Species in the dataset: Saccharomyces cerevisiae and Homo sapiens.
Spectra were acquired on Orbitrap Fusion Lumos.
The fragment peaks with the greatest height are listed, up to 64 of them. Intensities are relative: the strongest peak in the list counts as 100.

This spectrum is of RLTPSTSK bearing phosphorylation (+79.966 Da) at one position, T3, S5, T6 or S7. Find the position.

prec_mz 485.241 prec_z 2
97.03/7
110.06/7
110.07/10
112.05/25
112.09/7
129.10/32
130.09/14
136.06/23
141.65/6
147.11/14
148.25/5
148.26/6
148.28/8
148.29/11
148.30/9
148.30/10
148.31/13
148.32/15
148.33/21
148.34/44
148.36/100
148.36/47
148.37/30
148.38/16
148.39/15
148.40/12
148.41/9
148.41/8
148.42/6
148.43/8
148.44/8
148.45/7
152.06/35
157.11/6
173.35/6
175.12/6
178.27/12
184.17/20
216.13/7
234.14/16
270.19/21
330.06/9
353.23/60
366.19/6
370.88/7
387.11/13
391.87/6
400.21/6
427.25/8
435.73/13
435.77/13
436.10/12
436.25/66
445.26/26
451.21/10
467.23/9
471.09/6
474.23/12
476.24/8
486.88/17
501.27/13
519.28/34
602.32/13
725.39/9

A fit to b3+ at 451.21 and y5+ at 519.28 is obtained with T3 and not with S5. ion(s): b3+ at 451.21 and y5+ at 519.28 | fits: T3 | does not fit: T6. For y2+ at 234.14, b3+ at 451.21 and y5+ at 519.28, T3 gives a match and placement on S7 gives none. The site is T3: RLT[Phospho]PSTSK.

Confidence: very strong
Labelled peaks: immonium R-NH3 at 112.09; y1-H2O+ at 129.10; y1-NH3+ at 130.09; y1+ at 147.11; y2-H2O+ at 216.13; y2+ at 234.14; b2+ at 270.19; b3-H3PO4+ at 353.23; p-H3PO4++ at 436.25; b3+ at 451.21; p-H2O++ at 476.24; y5-H2O+ at 501.27; y5+ at 519.28; y6-H3PO4+ at 602.32; b7-H3PO4+ at 725.39